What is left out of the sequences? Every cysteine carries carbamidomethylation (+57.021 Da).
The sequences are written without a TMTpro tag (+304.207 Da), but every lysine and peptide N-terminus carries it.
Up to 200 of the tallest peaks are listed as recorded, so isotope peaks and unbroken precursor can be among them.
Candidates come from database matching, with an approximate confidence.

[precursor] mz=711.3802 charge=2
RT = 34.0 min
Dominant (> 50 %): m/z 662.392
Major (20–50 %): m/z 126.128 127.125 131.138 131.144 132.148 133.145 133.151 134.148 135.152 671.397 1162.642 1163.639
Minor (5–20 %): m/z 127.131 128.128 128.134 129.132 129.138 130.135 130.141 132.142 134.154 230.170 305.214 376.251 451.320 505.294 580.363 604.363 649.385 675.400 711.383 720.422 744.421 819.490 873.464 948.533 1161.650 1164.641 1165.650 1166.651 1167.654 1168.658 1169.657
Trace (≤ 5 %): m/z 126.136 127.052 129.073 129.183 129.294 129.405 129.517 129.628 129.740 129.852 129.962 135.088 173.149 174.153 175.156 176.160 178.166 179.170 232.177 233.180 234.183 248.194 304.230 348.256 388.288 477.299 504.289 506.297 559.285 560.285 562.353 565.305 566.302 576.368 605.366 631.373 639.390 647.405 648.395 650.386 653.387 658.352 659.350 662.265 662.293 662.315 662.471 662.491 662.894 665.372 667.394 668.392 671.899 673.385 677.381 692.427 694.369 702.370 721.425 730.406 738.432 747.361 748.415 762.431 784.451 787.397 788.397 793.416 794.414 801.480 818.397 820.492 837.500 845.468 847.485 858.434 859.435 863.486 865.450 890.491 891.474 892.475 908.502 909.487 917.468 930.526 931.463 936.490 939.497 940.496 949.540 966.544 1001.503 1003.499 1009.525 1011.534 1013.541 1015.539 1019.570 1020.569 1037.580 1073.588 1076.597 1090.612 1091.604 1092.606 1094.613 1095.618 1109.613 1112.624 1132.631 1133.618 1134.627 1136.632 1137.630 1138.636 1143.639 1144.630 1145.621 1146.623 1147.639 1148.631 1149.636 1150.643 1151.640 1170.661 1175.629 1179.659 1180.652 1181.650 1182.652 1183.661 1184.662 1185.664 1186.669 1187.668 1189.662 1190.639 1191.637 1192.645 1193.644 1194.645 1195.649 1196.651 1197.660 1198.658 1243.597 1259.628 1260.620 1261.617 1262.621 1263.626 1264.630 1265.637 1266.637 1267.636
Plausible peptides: {"AEVAS(ph)EK": "99%"}
Chemical formula: C46[13C]14H103N10[15N]4O22P
Calculated monoisotopic mass: 1420.7460 Da
Bond coverage: 6 of 6
From protein: A-kinase anchor protein 12 (AKAP12, Q02952)
Position in protein: 343-349
Taxon: Homo sapiens
Precursor neutral mass: 1420.746 Da
Ion assignments: 451.32 y1, 580.36 y2, 747.36 y3, 818.40 y4, 917.47 y5, 376.25 b1, 505.29 b2, 604.36 b3, 675.40 b4, 562.35 y2-H2O, 649.39 y3-H3PO4, 720.42 y4-H3PO4, 819.49 y5-H3PO4, 948.53 y6-H3PO4, 744.42 b5-H3PO4, 873.46 b6-H3PO4, 348.26 a1, 477.30 a2, 576.37 a3, 647.41 a4, 662.39 parent-H3PO4++, 702.37 parent-H2O++, 711.38 parent++, 305.21 cleaved tag, 126.13 reporter, 126.14 reporter, 127.13 reporter, 127.13 reporter, 128.13 reporter, 128.13 reporter, 129.13 reporter, 129.14 reporter, 130.14 reporter, 130.14 reporter, 131.14 reporter, 131.14 reporter, 132.14 reporter, 132.15 reporter, 133.15 reporter, 133.15 reporter, 134.15 reporter, 134.15 reporter, 135.15 reporter, 506.30 b2 isotope, 605.37 b3 isotope, 650.39 y3-H3PO4 isotope, 662.89 parent-H3PO4++ isotope, 721.43 y4-H3PO4 isotope, 820.49 y5-H3PO4 isotope, 949.54 y6-H3PO4 isotope

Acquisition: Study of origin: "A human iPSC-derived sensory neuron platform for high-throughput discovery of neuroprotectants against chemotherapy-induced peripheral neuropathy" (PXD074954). Taxonomy: Homo sapiens. Sample conditions: run type: fraction series; extract: Fe-NTA phosphopeptide enrichment; fraction: 23. Proteolytic enzyme: trypsin. Peptides were fragmented with HCD and the spectra were recorded on Orbitrap Ascend.